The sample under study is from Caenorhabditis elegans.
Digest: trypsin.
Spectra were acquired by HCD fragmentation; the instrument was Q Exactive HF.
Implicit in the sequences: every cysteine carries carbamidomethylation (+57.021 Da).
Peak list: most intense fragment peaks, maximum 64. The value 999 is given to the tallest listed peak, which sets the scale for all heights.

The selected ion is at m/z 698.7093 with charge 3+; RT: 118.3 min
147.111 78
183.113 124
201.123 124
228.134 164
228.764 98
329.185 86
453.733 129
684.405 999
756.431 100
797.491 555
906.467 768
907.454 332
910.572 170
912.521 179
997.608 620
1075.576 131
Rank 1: KLGDLTQVGYLPTSLTMEK
Assignment confidence: fairly confident, 90%
Formula: C93H156N22O30S
Calculated monoisotopic mass: 2093.1078 Da
Mass error: -0.8 ppm
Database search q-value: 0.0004
Protein's organism: Caenorhabditis elegans
Residues the ladder does not order: K1-Q7, V8-G9, P12-E18
Peak labels: 147.111 is y1, 329.185 is int(TQV), 453.733 is y8^2+, 756.431 is b7, 906.467 is y8, 912.521 is b9, 1075.576 is b10
Apparently also in the isolation window: VTAQSIIPGILER, 2+, precursor 698.91. Ions: 201.123 is b2, 684.405 is y6, 797.491 is y7, 910.572 is y8, 997.608 is y9